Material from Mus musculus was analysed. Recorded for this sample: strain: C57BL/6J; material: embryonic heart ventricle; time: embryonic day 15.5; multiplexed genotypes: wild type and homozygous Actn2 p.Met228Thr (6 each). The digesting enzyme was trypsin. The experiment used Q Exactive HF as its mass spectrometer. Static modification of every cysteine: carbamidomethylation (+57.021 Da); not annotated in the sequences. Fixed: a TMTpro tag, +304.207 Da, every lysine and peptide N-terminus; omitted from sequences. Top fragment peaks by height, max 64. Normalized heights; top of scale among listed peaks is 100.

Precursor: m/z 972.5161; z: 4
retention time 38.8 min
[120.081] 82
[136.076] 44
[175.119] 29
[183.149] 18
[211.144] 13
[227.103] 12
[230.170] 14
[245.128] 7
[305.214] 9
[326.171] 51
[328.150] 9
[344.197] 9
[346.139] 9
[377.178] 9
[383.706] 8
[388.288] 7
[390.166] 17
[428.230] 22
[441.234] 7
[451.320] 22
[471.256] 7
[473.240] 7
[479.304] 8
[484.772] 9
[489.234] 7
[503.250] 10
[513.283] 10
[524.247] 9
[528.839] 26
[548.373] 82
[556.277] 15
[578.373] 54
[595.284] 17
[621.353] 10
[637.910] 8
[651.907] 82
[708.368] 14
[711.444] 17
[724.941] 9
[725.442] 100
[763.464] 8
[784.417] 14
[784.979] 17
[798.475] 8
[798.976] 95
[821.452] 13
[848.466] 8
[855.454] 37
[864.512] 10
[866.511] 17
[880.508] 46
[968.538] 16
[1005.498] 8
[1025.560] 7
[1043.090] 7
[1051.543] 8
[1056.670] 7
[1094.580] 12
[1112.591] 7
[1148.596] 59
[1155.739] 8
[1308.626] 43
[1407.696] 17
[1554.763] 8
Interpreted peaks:
y1: 175.119
y3: 377.178
y4: 524.247
y5: 595.284
y6: 708.368
y7: 821.452
y9: 1051.543
y10: 1148.596
y11: 1308.626
y12: 1407.696
y13: 1554.763
b3++: 479.304
b4: 1056.670
b4++: 528.839
b5: 1155.739
b5++: 578.373
b6++: 651.907
b7++: 725.442
b8++: 798.976
b9++: 880.508
b12++: 1043.090
int(PL-CO): 183.149
int(PL): 211.144
int(PLD): 326.171
int(PTE): 328.150
int(PTEI): 441.234
int(PLDF): 473.240
int(YPLD): 489.234
F immonium: 120.081
Y immonium: 136.076
cleaved tag: 305.214
Match: GKYVVFFFYPLDFTFVCPTEIIAFSDR, 99%
Chemical formula: C177[13C]14H274N34[15N]4O46S
Calculated mass: 3886.0341 Da
Precursor error: +0.3 ppm
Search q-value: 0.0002
Order not shown by the fragments: G1-Y3, P10-D12, F13-T14, T19-E20, S25-D26